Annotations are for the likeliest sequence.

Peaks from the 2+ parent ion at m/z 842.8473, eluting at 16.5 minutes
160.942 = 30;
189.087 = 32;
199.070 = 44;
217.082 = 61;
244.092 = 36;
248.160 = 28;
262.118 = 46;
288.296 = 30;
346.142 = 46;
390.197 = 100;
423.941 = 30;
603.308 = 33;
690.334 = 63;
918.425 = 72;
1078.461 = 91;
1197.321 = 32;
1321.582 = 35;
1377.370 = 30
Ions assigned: 390.197 (y3 +NEK), 603.308 (y5 +NV), 690.334 (y6 +S), 918.425 (y8 +NN), 1078.461 (y9 +C[+57.0215]), 217.082 (b2 +DT), 199.070 (b2-H2O), 346.142 (b3-H2O), 189.087 (a2), 244.092 (NE internal), 262.118 (FN internal)
Proposed sequence: DTFNEC[+57.0215]NNSNVNEK (90%)
Formula: C66H101N21O29S
Error: +0.3 ppm
Bond coverage: 6 of 13
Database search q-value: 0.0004

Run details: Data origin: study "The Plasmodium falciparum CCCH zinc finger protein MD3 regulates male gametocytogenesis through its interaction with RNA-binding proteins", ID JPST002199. Conditions of this sample: organism: Plasmodium falciparum. Cleaved with trypsin. Fragmentation: HCD.